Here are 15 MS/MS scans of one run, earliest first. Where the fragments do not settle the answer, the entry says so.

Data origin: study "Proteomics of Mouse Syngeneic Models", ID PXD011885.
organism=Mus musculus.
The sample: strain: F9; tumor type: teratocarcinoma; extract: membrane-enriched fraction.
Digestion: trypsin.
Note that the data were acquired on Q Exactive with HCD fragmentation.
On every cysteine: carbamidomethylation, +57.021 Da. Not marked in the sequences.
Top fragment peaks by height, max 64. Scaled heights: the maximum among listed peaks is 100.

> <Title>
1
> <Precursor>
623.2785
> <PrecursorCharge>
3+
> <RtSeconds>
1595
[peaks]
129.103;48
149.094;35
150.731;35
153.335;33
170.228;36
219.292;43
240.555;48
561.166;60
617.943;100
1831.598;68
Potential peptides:
  KKGDAENMVLCDGCDR | weak, 60%
  another sequence or form | weak, 40%
Assignments: {"129.103": "b2 2+"}

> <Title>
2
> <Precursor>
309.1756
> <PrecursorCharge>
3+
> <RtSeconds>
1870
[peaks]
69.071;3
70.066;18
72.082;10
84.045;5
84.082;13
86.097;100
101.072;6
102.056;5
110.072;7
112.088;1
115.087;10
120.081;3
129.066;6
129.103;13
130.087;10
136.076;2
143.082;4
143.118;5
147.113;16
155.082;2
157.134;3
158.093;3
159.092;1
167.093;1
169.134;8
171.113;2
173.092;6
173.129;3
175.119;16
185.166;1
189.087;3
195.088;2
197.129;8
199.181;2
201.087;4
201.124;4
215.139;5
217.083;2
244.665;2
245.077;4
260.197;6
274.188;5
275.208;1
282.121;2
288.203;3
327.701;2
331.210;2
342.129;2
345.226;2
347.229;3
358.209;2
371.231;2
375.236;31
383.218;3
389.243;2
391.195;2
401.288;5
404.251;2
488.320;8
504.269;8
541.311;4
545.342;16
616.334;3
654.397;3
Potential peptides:
  AAELGHSLK | very strong, 99%
Precursor mass error: +2.3 ppm
Matched intensity: 47%
Source protein: GDP-Man:Man(3)GlcNAc(2)-PP-Dol alpha-1,2-mannosyltransferase (Alg11, Q3TZM9)
Location: 330-338
Assignments: {"84.045": "imm(E-H2O)", "84.082": "imm(K-NH3)", "86.097": "imm(L/I)", "102.056": "imm(E)", "110.072": "imm(H)", "115.087": "a2", "129.103": "y1-H2O", "130.087": "y1-NH3", "143.082": "b2", "147.113": "y1", "260.197": "y2", "282.121": "int(GHS)", "327.701": "y6 2+", "347.229": "y3", "383.218": "y7-H2O 2+", "541.311": "y5", "654.397": "y6"}

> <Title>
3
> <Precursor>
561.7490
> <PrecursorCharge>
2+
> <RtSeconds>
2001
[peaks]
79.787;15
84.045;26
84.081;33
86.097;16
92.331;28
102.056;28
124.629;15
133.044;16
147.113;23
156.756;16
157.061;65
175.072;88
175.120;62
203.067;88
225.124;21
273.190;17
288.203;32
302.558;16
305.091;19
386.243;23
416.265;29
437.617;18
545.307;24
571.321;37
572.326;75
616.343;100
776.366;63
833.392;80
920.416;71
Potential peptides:
  SDSGCAEQLR | very strong, 99%
Precursor mass error: +5.6 ppm
Matched intensity: 65%
Source protein: Phospholipid-transporting ATPase IF (Atp11b, Q6DFW5)
Location: 736-745
Assignments: {"84.045": "imm(E-H2O)", "86.097": "imm(L/I)", "102.056": "imm(E)", "133.044": "imm(C(cam))", "175.072": "a2", "175.120": "y1", "203.067": "b2", "288.203": "y2", "305.091": "int(SGC)", "416.265": "y3", "545.307": "y4", "616.343": "y5", "776.366": "y6", "833.392": "y7", "920.416": "y8"}

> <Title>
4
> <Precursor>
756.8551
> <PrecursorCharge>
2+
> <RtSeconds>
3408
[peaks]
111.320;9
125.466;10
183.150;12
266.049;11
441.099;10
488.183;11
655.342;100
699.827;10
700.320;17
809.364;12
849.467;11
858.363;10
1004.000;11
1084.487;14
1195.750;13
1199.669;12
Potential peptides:
  LPSMGDQEPPGQEK | weak, 60%
  another sequence or form | weak, 40%
Assignments: {"183.150": "a2", "488.183": "int(PSMGD)", "655.342": "y6", "700.320": "y13 2+", "858.363": "b8", "1084.487": "y10"}

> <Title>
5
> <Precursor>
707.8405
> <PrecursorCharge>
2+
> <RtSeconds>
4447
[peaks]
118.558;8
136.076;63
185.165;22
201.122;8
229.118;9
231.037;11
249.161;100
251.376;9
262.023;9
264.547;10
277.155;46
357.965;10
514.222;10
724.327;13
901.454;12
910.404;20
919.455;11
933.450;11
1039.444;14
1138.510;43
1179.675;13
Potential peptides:
  YIVEWSTQTCK | strong, 90%
Precursor mass error: +4.7 ppm
Matched intensity: 70%
Source protein: WD repeat-containing protein 43 (Wdr43, Q6ZQL4)
Location: 149-159
Assignments: {"136.076": "imm(Y)", "201.122": "int(VE-CO)", "229.118": "int(VE)", "249.161": "a2", "277.155": "b2", "724.327": "y6", "910.404": "y7", "1039.444": "y8", "1138.510": "y9"}

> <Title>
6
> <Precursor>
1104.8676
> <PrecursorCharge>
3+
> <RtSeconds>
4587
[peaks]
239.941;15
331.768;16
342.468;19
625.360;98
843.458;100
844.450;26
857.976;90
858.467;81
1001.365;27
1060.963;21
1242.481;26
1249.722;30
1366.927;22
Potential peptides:
  EETHCTQDGPSPTTGPPSPSPPLVPTNPTVSK | weak, 60%
  another sequence or form | weak, 40%
Assignments: {"625.360": "y12 2+", "843.458": "y8", "857.976": "y17 2+", "1001.365": "b8", "1242.481": "b11", "1249.722": "y12"}

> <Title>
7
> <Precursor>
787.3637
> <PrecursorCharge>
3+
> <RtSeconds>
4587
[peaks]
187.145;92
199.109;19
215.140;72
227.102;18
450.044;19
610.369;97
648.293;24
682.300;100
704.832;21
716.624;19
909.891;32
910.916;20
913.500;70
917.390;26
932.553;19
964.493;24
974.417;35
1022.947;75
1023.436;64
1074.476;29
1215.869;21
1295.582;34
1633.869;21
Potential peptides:
  TLTPESCYLSEDGCHPQPLR | strong, 90%
Precursor mass error: +5.1 ppm
Matched intensity: 68%
Source protein: Protein phosphatase 1 regulatory subunit 15B (Ppp1r15b, Q8BFW3)
Location: 246-265
Assignments: {"187.145": "a2", "199.109": "int(TP)", "215.140": "b2", "227.102": "int(PE)", "610.369": "y5", "648.293": "y11 2+", "682.300": "y17 3+", "704.832": "y12 2+", "909.891": "y15 2+", "964.493": "y8", "974.417": "y16 2+", "1022.947": "y17 2+", "1295.582": "y11"}

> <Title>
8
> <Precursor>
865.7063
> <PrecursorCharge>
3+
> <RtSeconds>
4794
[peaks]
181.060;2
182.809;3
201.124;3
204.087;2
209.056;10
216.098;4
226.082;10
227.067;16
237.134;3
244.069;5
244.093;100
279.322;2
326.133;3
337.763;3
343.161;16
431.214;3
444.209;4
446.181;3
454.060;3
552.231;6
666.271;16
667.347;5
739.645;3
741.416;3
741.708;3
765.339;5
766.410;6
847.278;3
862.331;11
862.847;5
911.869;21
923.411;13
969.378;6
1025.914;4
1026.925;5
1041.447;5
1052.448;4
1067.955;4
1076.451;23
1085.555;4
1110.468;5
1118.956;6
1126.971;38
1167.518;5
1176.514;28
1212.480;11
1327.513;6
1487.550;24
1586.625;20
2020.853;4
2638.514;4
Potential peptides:
  DQVTTLDVHVCDCEGTVNNCMK | very strong, 99%
Precursor mass error: +3.9 ppm
Matched intensity: 81%
Source protein: Cadherin-1 (Cdh1, P09803)
Location: 678-699
Assignments: {"201.124": "int(VT)", "216.098": "a2", "226.082": "b2-H2O", "227.067": "b2-NH3", "237.134": "int(VH)", "244.093": "b2", "326.133": "b3-NH3", "343.161": "b3", "431.214": "int(TTLD)", "444.209": "b4", "552.231": "y4", "666.271": "y5", "765.339": "y6", "862.331": "y14 2+", "911.869": "y15 2+", "923.411": "y8", "969.378": "y16 2+", "1025.914": "y17 2+", "1052.448": "y9", "1067.955": "y18-NH3 2+", "1076.451": "y18 2+", "1126.971": "y19 2+", "1167.518": "y20-H2O 2+", "1176.514": "y20 2+", "1212.480": "y10", "1327.513": "y11", "1487.550": "y12", "1586.625": "y13"}

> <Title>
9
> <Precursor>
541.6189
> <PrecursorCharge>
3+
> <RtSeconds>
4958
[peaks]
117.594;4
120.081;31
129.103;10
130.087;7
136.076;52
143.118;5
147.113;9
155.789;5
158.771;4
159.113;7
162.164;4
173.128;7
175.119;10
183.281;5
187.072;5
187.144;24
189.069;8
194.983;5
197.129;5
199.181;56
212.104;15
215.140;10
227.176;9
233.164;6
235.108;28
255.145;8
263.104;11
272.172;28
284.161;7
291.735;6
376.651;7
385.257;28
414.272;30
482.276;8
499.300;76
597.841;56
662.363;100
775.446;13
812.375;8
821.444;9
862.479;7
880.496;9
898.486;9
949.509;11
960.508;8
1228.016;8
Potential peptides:
  LTSVSGESSLYNLPR | very strong, 99%
Precursor mass error: +2.3 ppm
Matched intensity: 51%
Source protein: GRB2-associated-binding protein 1 (Gab1, Q9QYY0)
Location: 249-263
Assignments: {"136.076": "imm(Y)", "175.119": "y1", "187.072": "int(GE)", "187.144": "a2", "197.129": "b2-H2O", "215.140": "b2", "255.145": "y2-NH3", "272.172": "y2", "284.161": "b3-H2O", "385.257": "y3", "482.276": "y4-NH3", "499.300": "y4", "662.363": "y5", "775.446": "y6", "862.479": "y7", "949.509": "y8"}

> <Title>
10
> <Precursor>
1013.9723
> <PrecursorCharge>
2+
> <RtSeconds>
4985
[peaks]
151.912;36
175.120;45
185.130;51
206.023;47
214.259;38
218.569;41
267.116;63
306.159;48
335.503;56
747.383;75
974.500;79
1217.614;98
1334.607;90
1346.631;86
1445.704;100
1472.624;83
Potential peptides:
  MYEGTVEENQVNVEVMR | strong, 90%
Precursor mass error: +8.1 ppm
Matched intensity: 57%
Source protein: Desmoglein-2 (Dsg2, O55111)
Location: 281-297
Assignments: {"175.120": "y1", "267.116": "a2", "306.159": "y2", "747.383": "y6", "974.500": "y8", "1217.614": "y10", "1346.631": "y11", "1445.704": "y12"}

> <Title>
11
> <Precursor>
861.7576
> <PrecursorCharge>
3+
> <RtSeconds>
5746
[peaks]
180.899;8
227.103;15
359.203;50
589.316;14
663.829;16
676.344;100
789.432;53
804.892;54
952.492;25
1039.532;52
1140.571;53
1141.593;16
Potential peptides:
  EMKEPGSQPGTTTVTSYLSMVPSR | strong, 90%
Precursor mass error: +5.9 ppm
Matched intensity: 79%
Source protein: Cd155 (Pvr, Q91WP1)
Location: 189-212
Assignments: {"227.103": "int(EP)", "359.203": "y3", "589.316": "y5", "676.344": "y6", "789.432": "y7", "952.492": "y8", "1039.532": "y9", "1140.571": "y10"}

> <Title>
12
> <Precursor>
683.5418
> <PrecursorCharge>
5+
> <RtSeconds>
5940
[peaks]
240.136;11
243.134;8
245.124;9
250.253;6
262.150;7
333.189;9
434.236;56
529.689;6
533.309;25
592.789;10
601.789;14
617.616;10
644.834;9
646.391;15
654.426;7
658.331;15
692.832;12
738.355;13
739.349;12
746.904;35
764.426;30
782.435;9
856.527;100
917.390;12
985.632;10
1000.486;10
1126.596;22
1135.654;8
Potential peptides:
  IAMPHDDHITALCFNNAESYEKPILVTASR | strong, 90%
Precursor mass error: +5.3 ppm
Matched intensity: 69%
Source protein: WD repeat-containing protein 75 (Wdr75, Q3U821)
Location: 436-465
Assignments: {"245.124": "y2-NH3", "262.150": "y2", "333.189": "y3", "434.236": "y4", "533.309": "y5", "592.789": "b11-H2O 2+", "601.789": "b11 2+", "617.616": "b16 3+", "646.391": "y6", "658.331": "b12 2+", "738.355": "b13 2+", "746.904": "y13 2+", "782.435": "y14 2+", "856.527": "y8", "917.390": "b8"}

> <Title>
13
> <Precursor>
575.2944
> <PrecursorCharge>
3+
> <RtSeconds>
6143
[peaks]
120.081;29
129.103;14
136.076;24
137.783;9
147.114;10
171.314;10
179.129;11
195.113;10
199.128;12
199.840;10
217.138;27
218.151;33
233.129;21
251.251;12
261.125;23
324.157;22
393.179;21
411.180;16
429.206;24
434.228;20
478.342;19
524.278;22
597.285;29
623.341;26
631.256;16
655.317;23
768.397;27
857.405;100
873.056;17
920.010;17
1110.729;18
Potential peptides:
  MLPPESLVPYYTDAK | very strong, 99%
Precursor mass error: +4.4 ppm
Matched intensity: 64%
Source protein: Large ribosomal subunit protein uL15m (Mrpl15, Q9CPR5)
Location: 203-217
Assignments: {"129.103": "y1-H2O", "136.076": "imm(Y)", "147.114": "y1", "195.113": "int(PP)", "217.138": "a2", "218.151": "y2", "233.129": "int(PY-CO)", "261.125": "int(PY)", "324.157": "int(PPE)", "429.206": "y7 2+", "434.228": "y4", "597.285": "y5", "623.341": "int(PPESLV)", "655.317": "b6", "768.397": "b7", "857.405": "y7"}

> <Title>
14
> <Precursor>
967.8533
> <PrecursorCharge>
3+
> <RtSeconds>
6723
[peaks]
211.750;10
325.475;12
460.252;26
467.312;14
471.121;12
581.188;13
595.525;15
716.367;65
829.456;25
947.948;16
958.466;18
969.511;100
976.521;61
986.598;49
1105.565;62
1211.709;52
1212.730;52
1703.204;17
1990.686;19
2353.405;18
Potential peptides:
  LLDLVVHPVPQPSQCLEFIQQSPTR | strong, 90%
Precursor mass error: +5.6 ppm
Matched intensity: 55%
Source protein: Protein ELYS (Ahctf1, Q8CJF7)
Location: 1117-1141
Assignments: {"460.252": "y4", "716.367": "y6", "829.456": "y7", "958.466": "y16 2+", "976.521": "y8", "986.598": "b9", "1105.565": "y9", "1211.709": "b11"}

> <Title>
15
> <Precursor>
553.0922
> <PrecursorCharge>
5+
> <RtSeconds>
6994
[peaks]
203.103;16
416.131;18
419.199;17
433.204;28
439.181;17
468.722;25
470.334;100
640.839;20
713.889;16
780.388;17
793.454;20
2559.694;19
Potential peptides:
  TTVAYHEAGHAVVGWFLEHADPLLK | weak, 60%
  another sequence or form | weak, 40%
Assignments: {"203.103": "b2", "470.334": "y4", "793.454": "y7"}